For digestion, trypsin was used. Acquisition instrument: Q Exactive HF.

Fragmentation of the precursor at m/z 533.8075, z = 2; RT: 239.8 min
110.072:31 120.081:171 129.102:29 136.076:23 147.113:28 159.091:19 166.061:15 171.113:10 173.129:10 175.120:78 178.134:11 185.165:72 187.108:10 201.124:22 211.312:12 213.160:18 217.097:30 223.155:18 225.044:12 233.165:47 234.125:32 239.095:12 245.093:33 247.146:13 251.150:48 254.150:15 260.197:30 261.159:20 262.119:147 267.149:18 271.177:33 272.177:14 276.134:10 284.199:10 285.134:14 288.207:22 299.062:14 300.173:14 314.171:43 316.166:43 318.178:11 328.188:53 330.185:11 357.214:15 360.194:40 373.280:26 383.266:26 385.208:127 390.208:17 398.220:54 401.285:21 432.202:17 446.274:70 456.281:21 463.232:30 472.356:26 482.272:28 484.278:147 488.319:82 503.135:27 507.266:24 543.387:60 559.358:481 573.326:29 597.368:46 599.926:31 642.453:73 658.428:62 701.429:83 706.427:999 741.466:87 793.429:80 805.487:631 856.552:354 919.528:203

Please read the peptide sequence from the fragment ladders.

Neutral precursor mass: 1065.600 Da, from m/z 533.8075 at charge 2+.

y series, C-terminal residue first, counted from water plus a proton (19.018):
y1 175.120: +156.102 = R
y2 288.207: +113.087 = L/I
y3 401.285: +113.078 = L/I
y4 488.319: +87.034 = S
y5 559.358: +71.039 = A
y6 706.427: +147.069 = F
y7 805.487: +99.060 = V
y8 919.528: +114.041 = N
Spacing between the final y ion and MH+: 147.08 = F

matched_peptide = FNVFASILR; calculated_mass = 1065.597 Da. Note that the steps do not separate L from I.

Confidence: 99%
Assigned peaks:
120.08	imm(F)
173.13	int. SI-CO
175.12	y1
201.12	int. SI
234.13	a2
245.09	b2-NH3
247.15	int. VF
262.12	b2
271.18	y2-NH3
288.21	y2
401.29	y3
488.32	y4
559.36	y5
706.43	y6
805.49	y7
919.53	y8